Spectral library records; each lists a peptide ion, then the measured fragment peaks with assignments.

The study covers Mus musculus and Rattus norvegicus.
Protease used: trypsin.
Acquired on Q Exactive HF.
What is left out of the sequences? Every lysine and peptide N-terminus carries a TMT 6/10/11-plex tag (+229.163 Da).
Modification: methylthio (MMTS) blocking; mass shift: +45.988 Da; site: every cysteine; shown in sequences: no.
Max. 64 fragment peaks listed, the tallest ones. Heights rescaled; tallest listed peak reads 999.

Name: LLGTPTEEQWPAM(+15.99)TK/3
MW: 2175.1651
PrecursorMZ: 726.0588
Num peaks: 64
120.0801 45
132.0801 93
141.1014 96 internal PA-CO
159.0907 638 immonium W
169.0961 103 internal PA
176.1586 57
181.0964 77
186.1519 46
188.1584 98
213.0855 69
230.1687 999 cleaved tag
241.0802 66
289.2052 56
315.2572 152 a1
317.2002 172
339.1280 55
343.2518 288 b1
376.2732 413 y1
377.2374 73
396.7256 242 y5++
402.2894 67
430.2837 172
447.3106 150
456.3354 187 b2
457.1903 50 internal PTEE
477.3206 211 y2
513.3570 240 b3
523.2867 378
543.3662 164
560.3574 176 y3-CH4SO
570.3776 63
576.3528 204
586.4088 146 a4
596.3920 89 b4-H2O
600.3883 289
605.3411 86
614.4041 397 b4
624.3545 105 y3
631.3950 115 y4-CH4SO
689.4354 44
692.8650 65
695.3910 86 y4
713.4702 130
720.3723 131
728.4466 506 y5-CH4SO
731.4580 143
792.4434 455 y5
794.4987 45 b6-H2O
800.5044 71
812.5037 93 b6
833.4887 65
846.4811 66
914.5346 59
941.5451 119 b7
948.5119 70
978.5234 49 y6
1001.5768 76
1045.5649 161
1070.5857 140 b8
1087.6167 44
1130.6174 133
1170.6493 48 a9
1198.6458 320 b9
1384.7278 49 b10
Match probability: 0.99